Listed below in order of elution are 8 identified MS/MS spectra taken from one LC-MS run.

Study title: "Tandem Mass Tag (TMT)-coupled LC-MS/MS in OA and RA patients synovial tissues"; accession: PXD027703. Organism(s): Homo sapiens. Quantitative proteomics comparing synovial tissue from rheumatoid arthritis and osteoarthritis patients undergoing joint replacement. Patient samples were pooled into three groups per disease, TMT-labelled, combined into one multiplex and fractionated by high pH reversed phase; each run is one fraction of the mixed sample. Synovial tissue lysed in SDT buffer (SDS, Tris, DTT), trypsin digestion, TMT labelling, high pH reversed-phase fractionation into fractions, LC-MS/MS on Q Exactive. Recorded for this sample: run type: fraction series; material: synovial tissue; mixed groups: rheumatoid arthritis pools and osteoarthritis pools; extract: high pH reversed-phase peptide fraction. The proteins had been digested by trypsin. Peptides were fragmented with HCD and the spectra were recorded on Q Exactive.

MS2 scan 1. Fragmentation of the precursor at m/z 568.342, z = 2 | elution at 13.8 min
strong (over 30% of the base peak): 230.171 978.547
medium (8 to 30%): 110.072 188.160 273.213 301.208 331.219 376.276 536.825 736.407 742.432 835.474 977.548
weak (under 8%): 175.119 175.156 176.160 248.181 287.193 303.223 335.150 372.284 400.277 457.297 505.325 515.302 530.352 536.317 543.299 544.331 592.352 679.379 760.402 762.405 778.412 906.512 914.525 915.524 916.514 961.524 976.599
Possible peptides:
#1 [+229.1629]-AVGSSEK[+229.1629] [99%]
Fragment matches:
376.276  y1
592.352  y3
679.379  y4
736.407  y5
835.474  y6
301.208  b1
400.277  b2
457.297  b3
544.331  b4
760.402  b6
273.213  a1
372.284  a2
230.171  intact tag

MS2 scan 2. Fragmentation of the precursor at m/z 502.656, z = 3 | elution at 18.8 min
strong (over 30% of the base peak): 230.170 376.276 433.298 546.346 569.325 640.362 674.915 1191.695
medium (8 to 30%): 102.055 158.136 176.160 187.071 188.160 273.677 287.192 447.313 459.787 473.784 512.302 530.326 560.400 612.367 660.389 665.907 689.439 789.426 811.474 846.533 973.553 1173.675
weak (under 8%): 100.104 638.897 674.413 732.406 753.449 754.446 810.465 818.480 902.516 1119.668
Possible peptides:
#1 [+229.1629]-TK[+229.1629]EELAK[+229.1629] [90%]
Fragment matches:
376.276  y1
447.313  y2
560.400  y3
689.439  y4
818.480  y5
473.784  b4++
530.326  b5++
102.055  Imm-E
230.170  intact tag

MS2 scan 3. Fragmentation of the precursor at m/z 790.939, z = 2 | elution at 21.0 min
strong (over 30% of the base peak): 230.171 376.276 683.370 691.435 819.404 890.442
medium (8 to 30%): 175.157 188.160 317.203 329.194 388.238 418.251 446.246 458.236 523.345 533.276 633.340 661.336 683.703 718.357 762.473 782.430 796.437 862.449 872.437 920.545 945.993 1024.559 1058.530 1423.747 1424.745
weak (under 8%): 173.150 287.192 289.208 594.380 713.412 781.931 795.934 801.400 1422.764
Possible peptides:
#1 [+229.1629]-SESQGTAPAFK[+229.1629] [99%]
Fragment matches:
376.276  y1
523.345  y2
594.380  y3
691.435  y4
762.473  y5
920.545  y7
317.203  b1
446.246  b2
533.276  b3
661.336  b4
718.357  b5
819.404  b6
890.442  b7
1058.530  b9
801.400  b6-H2O
872.437  b7-H2O
289.208  a1
418.251  a2
633.340  a4
862.449  a7
781.931  prec-H2O++
782.430  prec-NH3++
230.171  intact tag

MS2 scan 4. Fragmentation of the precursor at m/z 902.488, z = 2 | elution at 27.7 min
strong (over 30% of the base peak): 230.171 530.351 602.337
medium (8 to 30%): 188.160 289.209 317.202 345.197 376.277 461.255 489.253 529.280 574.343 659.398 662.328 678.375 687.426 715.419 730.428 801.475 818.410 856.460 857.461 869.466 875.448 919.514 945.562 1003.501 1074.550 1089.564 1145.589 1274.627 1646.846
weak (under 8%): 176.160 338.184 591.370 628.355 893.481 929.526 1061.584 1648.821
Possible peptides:
#1 [+229.1629]-DGSLIC[+57.0215]QAAEPGK[+229.1629] [99%]
Fragment matches:
376.277  y1
530.351  y3
659.398  y4
730.428  y5
801.475  y6
929.526  y7
1089.564  y8
345.197  b1
489.253  b3
602.337  b4
715.419  b5
875.448  b6
1003.501  b7
1074.550  b8
1145.589  b9
1274.627  b10
317.202  a1
461.255  a3
574.343  a4
687.426  a5
893.481  prec-H2O++
230.171  intact tag

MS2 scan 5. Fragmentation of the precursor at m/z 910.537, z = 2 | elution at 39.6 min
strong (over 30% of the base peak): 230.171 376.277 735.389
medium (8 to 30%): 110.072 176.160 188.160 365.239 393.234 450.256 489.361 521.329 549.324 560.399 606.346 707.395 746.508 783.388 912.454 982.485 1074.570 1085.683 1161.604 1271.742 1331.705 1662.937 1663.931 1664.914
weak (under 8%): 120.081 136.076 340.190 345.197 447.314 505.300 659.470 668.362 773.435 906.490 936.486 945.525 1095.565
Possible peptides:
#1 [+229.1629]-YGVGEPLESVAIK[+229.1629] [99%]
Fragment matches:
376.277  y1
489.361  y2
560.399  y3
659.470  y4
1085.683  y8
1271.742  y10
393.234  b1
450.256  b2
549.324  b3
606.346  b4
735.389  b5
945.525  b7
1074.570  b8
1161.604  b9
1331.705  b11
365.239  a1
521.329  a3
707.395  a5
340.190  internal EPL
136.076  Imm-Y
230.171  intact tag

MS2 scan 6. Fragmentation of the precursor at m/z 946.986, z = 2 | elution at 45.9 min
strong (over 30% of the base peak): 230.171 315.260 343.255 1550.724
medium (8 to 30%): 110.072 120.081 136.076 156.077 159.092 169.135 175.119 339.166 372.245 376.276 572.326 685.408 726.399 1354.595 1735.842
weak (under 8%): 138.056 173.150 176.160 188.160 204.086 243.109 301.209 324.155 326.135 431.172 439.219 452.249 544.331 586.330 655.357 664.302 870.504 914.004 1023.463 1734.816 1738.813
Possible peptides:
#1 [+229.1629]-LPVTTEMVEC[+57.0215]SLER [90%]
Fragment matches:
175.119  y1
664.302  y5
1023.463  y8
1354.595  y11
1550.724  y13
343.255  b1
870.504  b6
315.260  a1
230.171  intact tag

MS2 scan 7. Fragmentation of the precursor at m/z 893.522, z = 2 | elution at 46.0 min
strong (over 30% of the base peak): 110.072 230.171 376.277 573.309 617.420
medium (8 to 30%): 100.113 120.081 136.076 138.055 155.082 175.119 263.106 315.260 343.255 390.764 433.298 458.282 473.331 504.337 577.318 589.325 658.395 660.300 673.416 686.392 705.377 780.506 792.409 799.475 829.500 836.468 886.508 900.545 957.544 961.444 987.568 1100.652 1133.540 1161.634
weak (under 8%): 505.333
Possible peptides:
#1 [+229.1629]-IDDILSAPDLQK[+229.1629] [99%]
Fragment matches:
376.277  y1
504.337  y2
617.420  y3
829.500  y5
900.545  y6
987.568  y7
1100.652  y8
343.255  b1
458.282  b2
573.309  b3
686.392  b4
799.475  b5
886.508  b6
957.544  b7
315.260  a1
658.395  a4
230.171  intact tag

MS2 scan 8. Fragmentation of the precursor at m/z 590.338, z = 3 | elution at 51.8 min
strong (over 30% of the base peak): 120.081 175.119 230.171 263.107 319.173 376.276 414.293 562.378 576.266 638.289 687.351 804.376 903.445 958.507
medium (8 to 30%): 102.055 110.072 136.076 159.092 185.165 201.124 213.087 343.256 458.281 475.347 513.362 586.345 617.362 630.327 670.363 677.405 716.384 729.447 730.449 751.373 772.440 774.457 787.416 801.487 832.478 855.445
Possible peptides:
#1 [+229.1629]-EEAAGPALALSLIER [90%]
Fragment matches:
175.119  y1
617.362  y5
730.449  y6
801.487  y7
630.327  b4
687.351  b5
855.445  b7
102.055  Imm-E
230.171  intact tag